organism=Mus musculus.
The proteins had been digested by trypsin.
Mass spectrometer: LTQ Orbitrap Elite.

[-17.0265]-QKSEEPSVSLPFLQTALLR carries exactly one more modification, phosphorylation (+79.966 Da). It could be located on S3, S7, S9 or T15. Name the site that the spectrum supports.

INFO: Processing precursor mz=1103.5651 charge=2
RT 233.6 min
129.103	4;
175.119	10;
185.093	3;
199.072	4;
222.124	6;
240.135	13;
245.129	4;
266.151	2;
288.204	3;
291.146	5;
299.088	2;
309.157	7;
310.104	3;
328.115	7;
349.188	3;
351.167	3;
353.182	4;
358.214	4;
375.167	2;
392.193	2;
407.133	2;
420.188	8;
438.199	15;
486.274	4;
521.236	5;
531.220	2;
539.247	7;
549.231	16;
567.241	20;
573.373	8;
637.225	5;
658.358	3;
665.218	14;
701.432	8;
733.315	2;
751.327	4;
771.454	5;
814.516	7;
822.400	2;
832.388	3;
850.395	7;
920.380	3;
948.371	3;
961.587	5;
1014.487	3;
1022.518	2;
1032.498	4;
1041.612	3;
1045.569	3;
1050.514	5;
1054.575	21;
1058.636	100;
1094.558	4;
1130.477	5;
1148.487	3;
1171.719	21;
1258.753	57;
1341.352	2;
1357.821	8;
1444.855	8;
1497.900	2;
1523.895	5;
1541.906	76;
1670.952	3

[-17.0265]-QKS[+79.9663]EEPSVSLPFLQTALLR, modified at S3. The signal assigned to b5 at 665.218, y13 at 1444.855 and y14 at 1541.906 is compatible with S3 and not with S7. b5 at 665.218, y11 at 1258.753 and y14 at 1541.906 will fit S3 but will not fit S9. Agreement with y9 at 1058.636, y11 at 1258.753 and y14 at 1541.906 is found for S3 but not for T15.

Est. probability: 99%
Fragment assignments: y1 = 175.12, PS internal = 185.09, b2-18 = 222.12, b2 = 240.14, PF internal = 245.13, y2 = 288.20, b3-98 = 309.16, LPF internal = 358.21, b3 = 407.13, b4-98 = 438.20, PFLQ internal = 486.27, b5-98 = 567.24, y5 = 573.37, a5 = 637.23, PFLQTA internal = 658.36, b5 = 665.22, y6 = 701.43, b7-98 = 751.33, y14^2 = 771.45, y7 = 814.52, b8-98 = 850.40, a8 = 920.38, b8 = 948.37, y8 = 961.59, y9-17 = 1041.61, b10-98 = 1050.51, prec-98^2 = 1054.58, y9 = 1058.64, prec-18^2 = 1094.56, b10-18 = 1130.48, b10 = 1148.49, y10 = 1171.72, y11 = 1258.75, y12 = 1357.82, y13 = 1444.86, y14-18 = 1523.90, y14 = 1541.91, y15 = 1670.95